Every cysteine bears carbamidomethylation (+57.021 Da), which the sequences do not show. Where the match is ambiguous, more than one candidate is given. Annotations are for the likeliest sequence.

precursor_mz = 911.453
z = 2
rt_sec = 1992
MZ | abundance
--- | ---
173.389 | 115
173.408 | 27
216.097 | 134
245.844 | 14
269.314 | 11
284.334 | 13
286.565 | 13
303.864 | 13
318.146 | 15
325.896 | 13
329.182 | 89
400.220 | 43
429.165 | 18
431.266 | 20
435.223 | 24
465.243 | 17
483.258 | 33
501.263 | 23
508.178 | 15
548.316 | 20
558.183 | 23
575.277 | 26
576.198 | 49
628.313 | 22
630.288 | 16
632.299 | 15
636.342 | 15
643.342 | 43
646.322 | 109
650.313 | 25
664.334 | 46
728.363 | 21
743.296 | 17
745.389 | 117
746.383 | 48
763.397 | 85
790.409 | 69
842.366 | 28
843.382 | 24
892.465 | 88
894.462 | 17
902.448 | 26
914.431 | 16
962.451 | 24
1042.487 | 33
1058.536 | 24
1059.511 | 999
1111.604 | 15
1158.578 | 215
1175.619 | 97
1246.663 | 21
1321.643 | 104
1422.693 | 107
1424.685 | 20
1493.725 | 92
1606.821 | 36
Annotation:
m/z 1059.511: y10
m/z 1158.578: y11
m/z 216.097: b2
m/z 745.389: b7-H2O
m/z 646.322: b6-H2O
m/z 1422.693: y13
m/z 1321.643: y12
m/z 1493.725: y14
m/z 329.182: b3
m/z 763.397: b7
m/z 790.409: y7
m/z 664.334: b6
m/z 400.220: b4
m/z 643.342: y6
m/z 1606.821: y15
m/z 483.258: b5-H2O
m/z 1042.487: y10-NH3
m/z 902.448: parent-H2O++
m/z 435.223: ATYV internal
m/z 962.451: y9
m/z 501.263: b5
m/z 431.266: y4
Candidate: SQIATYVPGN[Deamidated]FPDNVAK (0.98)
Mods: deamidation on N10 | Chemical formula: C82H124N20O27 | Intensity explained: 73% | Cleavages seen: 10 of 16 | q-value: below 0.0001

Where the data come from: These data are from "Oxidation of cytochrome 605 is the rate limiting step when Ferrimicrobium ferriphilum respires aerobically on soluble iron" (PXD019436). Origin (species): Ferrimicrobium acidiphilum DSM 19497. Recorded for this sample: run type: fraction series; strain: DSM 19497; material: cells; fraction: basic reverse phase fraction 08. The enzyme used for digestion was trypsin. Fragmentation was carried out by HCD, with Orbitrap Fusion as the instrument.